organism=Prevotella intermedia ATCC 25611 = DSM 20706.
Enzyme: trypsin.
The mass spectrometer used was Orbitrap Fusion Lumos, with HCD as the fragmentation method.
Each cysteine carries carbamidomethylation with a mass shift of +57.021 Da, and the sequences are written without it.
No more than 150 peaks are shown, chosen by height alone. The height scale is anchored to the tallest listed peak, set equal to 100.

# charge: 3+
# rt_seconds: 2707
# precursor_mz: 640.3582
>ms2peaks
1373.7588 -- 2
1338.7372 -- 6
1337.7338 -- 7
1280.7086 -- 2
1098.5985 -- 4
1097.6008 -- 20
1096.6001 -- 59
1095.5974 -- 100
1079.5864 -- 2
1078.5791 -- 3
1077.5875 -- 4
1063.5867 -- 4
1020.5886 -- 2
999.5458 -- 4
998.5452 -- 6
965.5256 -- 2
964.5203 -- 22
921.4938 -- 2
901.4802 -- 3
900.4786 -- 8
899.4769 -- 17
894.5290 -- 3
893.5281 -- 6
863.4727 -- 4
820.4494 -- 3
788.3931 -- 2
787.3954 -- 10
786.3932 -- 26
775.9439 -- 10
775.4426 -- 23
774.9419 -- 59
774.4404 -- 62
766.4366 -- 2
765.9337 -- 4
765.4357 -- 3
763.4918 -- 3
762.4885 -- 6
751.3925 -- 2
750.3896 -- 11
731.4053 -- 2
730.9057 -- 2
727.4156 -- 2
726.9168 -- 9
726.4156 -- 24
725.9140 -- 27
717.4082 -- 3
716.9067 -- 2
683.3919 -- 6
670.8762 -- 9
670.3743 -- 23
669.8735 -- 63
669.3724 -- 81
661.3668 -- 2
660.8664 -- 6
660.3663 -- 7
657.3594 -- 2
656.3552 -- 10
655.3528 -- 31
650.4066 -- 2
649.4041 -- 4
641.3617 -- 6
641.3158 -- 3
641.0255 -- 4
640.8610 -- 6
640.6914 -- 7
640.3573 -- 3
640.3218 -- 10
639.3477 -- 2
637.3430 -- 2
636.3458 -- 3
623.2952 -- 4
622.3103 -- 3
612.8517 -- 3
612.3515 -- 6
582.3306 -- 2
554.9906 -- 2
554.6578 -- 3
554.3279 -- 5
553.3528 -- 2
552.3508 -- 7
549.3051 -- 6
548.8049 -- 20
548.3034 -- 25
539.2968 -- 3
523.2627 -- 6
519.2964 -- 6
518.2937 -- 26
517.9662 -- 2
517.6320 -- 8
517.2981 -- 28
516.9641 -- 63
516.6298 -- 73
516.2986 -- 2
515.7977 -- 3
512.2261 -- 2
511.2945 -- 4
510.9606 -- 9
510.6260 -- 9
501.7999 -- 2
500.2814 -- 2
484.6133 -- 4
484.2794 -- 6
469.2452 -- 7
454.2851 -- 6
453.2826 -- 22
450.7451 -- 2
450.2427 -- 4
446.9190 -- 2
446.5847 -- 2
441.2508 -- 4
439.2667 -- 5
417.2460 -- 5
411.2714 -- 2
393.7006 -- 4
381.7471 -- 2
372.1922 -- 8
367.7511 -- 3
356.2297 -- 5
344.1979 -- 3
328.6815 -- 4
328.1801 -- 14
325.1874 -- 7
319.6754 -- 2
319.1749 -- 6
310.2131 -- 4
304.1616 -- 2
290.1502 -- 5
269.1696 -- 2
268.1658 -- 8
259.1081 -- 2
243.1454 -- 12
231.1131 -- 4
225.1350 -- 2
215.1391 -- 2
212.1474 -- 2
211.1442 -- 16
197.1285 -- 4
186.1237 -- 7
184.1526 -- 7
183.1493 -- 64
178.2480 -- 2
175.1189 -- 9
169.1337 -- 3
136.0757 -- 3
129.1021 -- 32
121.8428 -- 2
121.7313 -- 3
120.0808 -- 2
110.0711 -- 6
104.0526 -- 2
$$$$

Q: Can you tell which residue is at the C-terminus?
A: R = arginine.

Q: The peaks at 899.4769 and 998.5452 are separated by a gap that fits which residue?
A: The peaks are 99.0683 apart, matching valine (V) with residue mass 99.0684.

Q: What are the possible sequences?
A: (pyro)-QFLPIGGKPVLMHTIER
Reliability: confident
Close rivals: -

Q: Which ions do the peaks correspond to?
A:
- immonium M, 104.0526
- immonium H, 110.0711
- immonium F, 120.0808
- PV-CO internal, 169.1337
- y1, 175.1189
- LP-CO internal, 183.1493
- LP-CO internal isotope, 184.1526
- GK internal, 186.1237
- PV internal, 197.1285
- LP internal, 211.1442
- LP internal isotope, 212.1474
- TI internal, 215.1391
- a2, 231.1131
- GGK internal, 243.1454
- b2, 259.1081
- PIG internal, 268.1658
- PIG internal isotope, 269.1696
- y2, 304.1616
- PVL internal, 310.2131
- y5-H2O++, 319.1749
- y5-H2O++ isotope, 319.6754
- PIGG internal, 325.1874
- y5++, 328.1801
- y5++ isotope, 328.6815
- a3, 344.1979
- IGGK internal, 356.2297
- b3, 372.1922
- y6++, 393.7006
- y3, 417.2460
- a4, 441.2508
- y7++, 450.2427
- y7++ isotope, 450.7451
- PIGGK internal, 453.2826
- PIGGK internal isotope, 454.2851
- b4, 469.2452
- y4-H2O, 500.2814
- y14+++, 516.6298
- y14+++ isotope, 516.9641
- y14+++ 2nd isotope, 517.2981
- y14+++ 3rd isotope, 517.6320
- y4, 518.2937
- y4 isotope, 519.2964
- y9-H2O++, 539.2968
- y9++, 548.3034
- y9++ isotope, 548.8049
- y9++ 2nd isotope, 549.3051
- y15+++, 554.3279
- y15+++ isotope, 554.6578
- y15+++ 2nd isotope, 554.9906
- b5, 582.3306
- y10++, 612.3515
- y10++ isotope, 612.8517
- parent+++, 640.3573
- y5, 655.3528
- y5 isotope, 656.3552
- y5 2nd isotope, 657.3594
- y12-H2O++, 660.3663
- y12-H2O++ isotope, 660.8664
- y12-H2O++ 2nd isotope, 661.3668
- y12++, 669.3724
- y12++ isotope, 669.8735
- y12++ 2nd isotope, 670.3743
- y12++ 3rd isotope, 670.8762
- y13-H2O++, 716.9067
- y13-H2O++ isotope, 717.4082
- y13++, 725.9140
- y13++ isotope, 726.4156
- y13++ 2nd isotope, 726.9168
- y13++ 3rd isotope, 727.4156
- y14-H2O++, 765.4357
- y14-NH3++, 765.9337
- y14-NH3++ isotope, 766.4366
- y14++, 774.4404
- y14++ isotope, 774.9419
- y14++ 2nd isotope, 775.4426
- y14++ 3rd isotope, 775.9439
- y6, 786.3932
- y6 isotope, 787.3954
- y6 2nd isotope, 788.3931
- y7, 899.4769
- y7 isotope, 900.4786
- y7 2nd isotope, 901.4802
- y8, 998.5452
- y8 isotope, 999.5458
- b10, 1020.5886
- y9-H2O, 1077.5875
- y9, 1095.5974
- y9 isotope, 1096.6001
- y9 2nd isotope, 1097.6008
- y9 3rd isotope, 1098.5985
- y11, 1280.7086
- y12, 1337.7338
- y12 isotope, 1338.7372